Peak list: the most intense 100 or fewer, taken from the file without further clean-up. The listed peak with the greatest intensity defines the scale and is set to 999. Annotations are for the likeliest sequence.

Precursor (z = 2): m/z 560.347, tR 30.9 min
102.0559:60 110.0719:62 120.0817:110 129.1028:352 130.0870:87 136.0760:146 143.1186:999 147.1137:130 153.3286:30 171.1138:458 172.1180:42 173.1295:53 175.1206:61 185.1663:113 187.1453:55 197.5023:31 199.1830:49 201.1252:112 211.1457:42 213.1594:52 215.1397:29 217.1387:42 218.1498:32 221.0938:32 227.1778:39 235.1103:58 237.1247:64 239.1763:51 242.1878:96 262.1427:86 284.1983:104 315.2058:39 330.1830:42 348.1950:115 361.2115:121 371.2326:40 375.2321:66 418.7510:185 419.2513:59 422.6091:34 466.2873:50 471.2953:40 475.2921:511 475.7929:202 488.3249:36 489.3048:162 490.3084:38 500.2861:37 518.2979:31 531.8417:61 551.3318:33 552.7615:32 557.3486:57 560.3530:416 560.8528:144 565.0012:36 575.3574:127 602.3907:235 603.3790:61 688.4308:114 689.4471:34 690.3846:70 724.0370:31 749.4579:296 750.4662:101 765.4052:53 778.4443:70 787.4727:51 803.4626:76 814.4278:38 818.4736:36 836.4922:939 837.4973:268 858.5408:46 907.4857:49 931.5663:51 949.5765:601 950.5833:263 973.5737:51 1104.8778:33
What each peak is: 120.0817 Imm-F, 129.1028 y1-H2O, 130.0870 y1-NH3, 143.1186 a2, 147.1137 y1, 171.1138 b2, 172.1180 b2 isotope, 173.1295 internal-LS-CO, 199.1830 internal-IL-CO, 201.1252 internal-LS, 227.1778 internal-IL, 235.1103 internal-SF, 242.1878 internal-LK, 262.1427 y2, 284.1983 b3, 330.1830 internal-LSF-H2O, 348.1950 internal-LSF, 361.2115 y3, 371.2326 b4, 375.2321 y6^2+, 418.7510 y7^2+, 419.2513 y7^2+ isotope, 466.2873 y8-H2O^2+, 471.2953 y4-H2O, 475.2921 y8^2+, 475.7929 y8^2+ isotope, 488.3249 internal-FLKV, 489.3048 y4, 490.3084 a5, 500.2861 b5-H2O, 518.2979 b5, 531.8417 y9^2+, 551.3318 p-H2O^2+, 602.3907 y5, 749.4579 y6, 750.4662 y6 isotope, 818.4736 y7-H2O, 836.4922 y7, 837.4973 y7 isotope, 858.5408 b8, 931.5663 y8-H2O, 949.5765 y8, 950.5833 y8 isotope, 973.5737 b9
Putative peptide: GILSFLKVDK (99%)
Modified residues: none
Molecular formula: C53H90N12O14
Calculated monoisotopic mass: 1118.6699 Da
Order not fixed by the main ion series: none

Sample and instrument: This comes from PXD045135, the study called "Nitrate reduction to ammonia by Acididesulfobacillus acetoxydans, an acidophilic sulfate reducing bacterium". Taxon: Acididesulfobacillus acetoxydans. The sample: strain: DSM 29876; material: cells; medium: anoxic basal medium with glycerol and yeast extract; time: mid-exponential phase; treatment: nitrate as electron acceptor (20 mM nitrate). The sample was digested using trypsin. Acquisition details: instrument Orbitrap Exploris 480, fragmentation HCD.